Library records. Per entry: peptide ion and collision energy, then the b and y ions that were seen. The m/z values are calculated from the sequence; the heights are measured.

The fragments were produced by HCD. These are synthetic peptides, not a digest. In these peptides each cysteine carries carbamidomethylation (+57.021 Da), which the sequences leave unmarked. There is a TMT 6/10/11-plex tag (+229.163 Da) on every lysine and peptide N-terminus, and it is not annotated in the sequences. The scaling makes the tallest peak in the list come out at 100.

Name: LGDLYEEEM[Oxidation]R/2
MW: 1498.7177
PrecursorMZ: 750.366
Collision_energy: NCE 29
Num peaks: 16
175.119 25 y1
322.154 34 y2
343.254 24 b1
400.276 4 b2
451.197 15 y3
515.303 100 b3
580.240 16 y4
628.387 17 b4
791.450 22 b5
920.493 39 b6
985.430 43 y7
1049.535 37 b7
1100.456 3 y8
1157.478 16 y9
1178.578 69 b8
1325.613 7 b9

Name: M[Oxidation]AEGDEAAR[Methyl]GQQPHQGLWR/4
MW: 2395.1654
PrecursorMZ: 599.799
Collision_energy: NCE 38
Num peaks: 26
175.119 39 y1
398.714 16 y6(2+)
447.241 25 y7(2+)
448.243 15 b2
474.282 11 y3
506.939 23 y13(3+)
531.304 78 y4
549.954 40 y14(3+)
575.299 7 y9(2+)
577.285 36 b3
588.296 12 y15(3+)
595.787 37 b9(2+)
603.810 9 y10(2+)
607.303 16 y16(3+)
641.637 10 b16(3+)
659.362 100 y5
673.996 18 y18(3+)
688.327 39 b11(2+)
749.334 13 b5
752.357 56 b12(2+)
759.905 15 y13(2+)
796.421 30 y6
893.474 27 y7
910.451 9 y16(2+)
974.972 13 y17(2+)
1010.491 22 y18(2+)

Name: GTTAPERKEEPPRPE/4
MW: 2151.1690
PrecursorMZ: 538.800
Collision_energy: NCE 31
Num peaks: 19
245.113 25 y2
298.164 2 y5(2+)
433.931 5 b8(3+)
456.260 21 y9(3+)
471.764 5 b7(2+)
476.945 25 b9(3+)
489.287 9 b3
498.267 2 y4
519.959 100 b10(3+)
531.625 5 y11(3+)
552.310 3 b11(3+)
555.304 2 y12(3+)
560.324 21 b4
584.661 3 b12(3+)
595.320 44 y5
605.835 5 y8(2+)
636.695 10 b13(3+)
724.362 5 y6
786.419 4 b6

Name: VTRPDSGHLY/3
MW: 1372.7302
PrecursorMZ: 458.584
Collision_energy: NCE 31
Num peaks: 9
182.081 5 y1
293.697 2 b3(2+)
295.165 5 y2
399.737 10 b5(2+)
443.253 3 b6(2+)
471.764 31 b7(2+)
540.293 100 b8(2+)
596.835 5 b9(2+)
942.521 2 b7